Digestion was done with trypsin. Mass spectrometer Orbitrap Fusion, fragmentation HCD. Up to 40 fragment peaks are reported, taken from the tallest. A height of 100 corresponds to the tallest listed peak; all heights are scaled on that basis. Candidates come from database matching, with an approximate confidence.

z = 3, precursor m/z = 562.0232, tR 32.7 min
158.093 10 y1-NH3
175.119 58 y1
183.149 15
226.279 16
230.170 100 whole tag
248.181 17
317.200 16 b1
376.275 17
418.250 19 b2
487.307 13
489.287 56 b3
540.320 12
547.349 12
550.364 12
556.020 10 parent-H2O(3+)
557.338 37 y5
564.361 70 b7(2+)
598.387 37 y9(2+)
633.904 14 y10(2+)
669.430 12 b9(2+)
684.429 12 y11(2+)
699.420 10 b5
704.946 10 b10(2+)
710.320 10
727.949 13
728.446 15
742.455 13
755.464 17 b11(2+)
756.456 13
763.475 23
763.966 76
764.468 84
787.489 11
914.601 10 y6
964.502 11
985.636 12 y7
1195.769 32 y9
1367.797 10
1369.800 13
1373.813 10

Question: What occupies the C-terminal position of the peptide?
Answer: Arginine (R)

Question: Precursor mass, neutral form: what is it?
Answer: It comes to 1683.048 Da, via (m/z − 1.00728) × 3.

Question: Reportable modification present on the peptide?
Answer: Yes (a TMT 6/10/11-plex tag on the N-terminus and a TMT 6/10/11-plex tag on K7).

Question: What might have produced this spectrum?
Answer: (+229.16)-STAPIAK(+229.16)PLATR, probability 99%

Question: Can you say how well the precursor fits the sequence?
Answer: The m/z calculates to 562.0222, so the error is +1.7 ppm.

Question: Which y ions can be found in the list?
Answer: y1, y5, y6, y7, y9, y10 and y11.

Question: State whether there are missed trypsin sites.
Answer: No site was missed.

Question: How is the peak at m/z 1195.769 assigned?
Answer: The peak at m/z 1195.769 is the ion y9, which here means the last 9 residues (PIAKPLATR), charge 1+.